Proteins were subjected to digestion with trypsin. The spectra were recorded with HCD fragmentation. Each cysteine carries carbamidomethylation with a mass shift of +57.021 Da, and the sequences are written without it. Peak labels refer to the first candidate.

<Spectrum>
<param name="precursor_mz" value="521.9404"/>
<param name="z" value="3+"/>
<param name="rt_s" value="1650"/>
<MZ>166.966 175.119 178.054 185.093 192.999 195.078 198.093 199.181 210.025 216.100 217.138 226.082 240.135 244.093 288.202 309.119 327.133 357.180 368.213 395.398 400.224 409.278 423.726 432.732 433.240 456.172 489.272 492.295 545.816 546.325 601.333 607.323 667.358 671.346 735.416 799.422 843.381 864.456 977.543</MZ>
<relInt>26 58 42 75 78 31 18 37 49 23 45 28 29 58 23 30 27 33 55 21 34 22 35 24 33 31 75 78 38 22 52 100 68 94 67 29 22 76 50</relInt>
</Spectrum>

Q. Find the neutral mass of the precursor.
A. It comes to 1562.799 Da, via (m/z − 1.00728) × 3.

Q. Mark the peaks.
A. y1 +R (175.119) | y2 +I (288.202) | y4 +GF (492.295) | y5 +D (607.323) | y6 +K (735.416) | y6^2+ (368.213) | y7 +E (864.456) | y7^2+ (432.732) | y8 +L (977.543) | y8^2+ (489.272) | y9^2+ +L (545.816) | y11^2+ +NE (667.358) | y7-H2O^2+ (423.726) | y10-H2O^2+ (601.333) | b3-H2O (327.133) | b4-H2O (456.172) | int TN (216.100) | int NE-H2O (226.082) | int NE (244.093) | int NEL (357.180)

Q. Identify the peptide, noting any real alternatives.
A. ETNELLEKDGFIR, 0.99